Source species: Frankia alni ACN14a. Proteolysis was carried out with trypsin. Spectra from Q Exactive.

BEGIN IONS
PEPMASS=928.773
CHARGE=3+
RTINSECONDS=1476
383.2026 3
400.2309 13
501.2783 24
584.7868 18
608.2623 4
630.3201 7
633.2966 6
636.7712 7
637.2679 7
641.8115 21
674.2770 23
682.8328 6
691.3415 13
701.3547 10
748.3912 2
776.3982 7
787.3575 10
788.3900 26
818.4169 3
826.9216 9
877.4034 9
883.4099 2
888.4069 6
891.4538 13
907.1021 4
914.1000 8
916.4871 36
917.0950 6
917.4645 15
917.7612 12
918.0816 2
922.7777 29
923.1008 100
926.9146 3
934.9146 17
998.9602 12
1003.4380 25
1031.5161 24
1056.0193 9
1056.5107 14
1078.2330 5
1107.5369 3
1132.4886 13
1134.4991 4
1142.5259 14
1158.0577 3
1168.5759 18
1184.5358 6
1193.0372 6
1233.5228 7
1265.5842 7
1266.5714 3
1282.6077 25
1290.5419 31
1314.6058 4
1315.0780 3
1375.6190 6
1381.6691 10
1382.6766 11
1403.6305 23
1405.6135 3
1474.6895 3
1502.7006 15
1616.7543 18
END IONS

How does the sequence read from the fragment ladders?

The precursor at m/z 928.773 with charge 3+ has a neutral mass of 2783.297 Da.

Stepping through the y ions from the C-terminus, beginning from water plus a proton (19.018):
y 400.2309: +381.2131 = a gap of unknown composition
y 501.2783: +101.0474 = T
y 630.3201: +129.0418 = E
y 701.3547: +71.0346 = A
y 788.3900: +87.0353 = S
y 916.4871: +128.0971 = K
y 1031.5161: +115.0290 = D
y 1168.5759: +137.0598 = H
y 1282.6077: +114.0318 = N
y 1381.6691: +99.0614 = V
Taking the last y ion from MH+ leaves 1402.64 = a gap of unknown composition

Starting from a proton (1.007), the b series reads from the N-terminus:
b 674.2770: +673.2697 = a gap of unknown composition
b 787.3575: +113.0805 = L/I
b 888.4069: +101.0494 = T
b 1003.4380: +115.0311 = D
b 1132.4886: +129.0506 = E
b 1233.5228: +101.0342 = T
b 1290.5419: +57.0191 = G
b 1403.6305: +113.0886 = L/I
b 1502.7006: +99.0701 = V
b 1616.7543: +114.0537 = N

What the steps support is [gap 673.2697]LTDETGLVNHDKSAET[gap 381.2131]; they leave the rest open. I and L are not distinguished.

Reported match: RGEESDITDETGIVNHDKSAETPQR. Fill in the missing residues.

673.2697 = RGEESD (calculated 673.267)
381.2131 = PQR (calculated 381.212)
Peptide mass: 2783.296 Da (calculated).

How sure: 0.99
Assigned peaks: 383.2026 -> y3-NH3+, 400.2309 -> y3+, 501.2783 -> y4+, 584.7868 -> y10++, 608.2623 -> b11-H2O++, 630.3201 -> y5+, 633.2966 -> y11-NH3++, 636.7712 -> b12-H2O++, 637.2679 -> b12-NH3++, 641.8115 -> y11++, 674.2770 -> b6+, 682.8328 -> y12-NH3++, 691.3415 -> y12++, 701.3547 -> y6+, 776.3982 -> y14++, 787.3575 -> b7+, 788.3900 -> y7+, 818.4169 -> y15-NH3++, 826.9216 -> y15++, 877.4034 -> b16++, 888.4069 -> b8+, 891.4538 -> y16++, 916.4871 -> y8+, 922.7777 -> precursor-H2O+++, 923.1008 -> precursor-NH3+++, 934.9146 -> b17++, 998.9602 -> b18++, 1003.4380 -> b9+, 1031.5161 -> y9+, 1056.0193 -> y19++, 1132.4886 -> b10+, 1142.5259 -> b21++, 1168.5759 -> y10+, 1184.5358 -> b22-NH3++, 1193.0372 -> b22++, 1233.5228 -> b11+, 1265.5842 -> y11-NH3+, 1282.6077 -> y11+, 1290.5419 -> b12+, 1314.6058 -> y24++, 1381.6691 -> y12+, 1382.6766 -> y12+ 13C, 1403.6305 -> b13+, 1502.7006 -> b14+, 1616.7543 -> b15+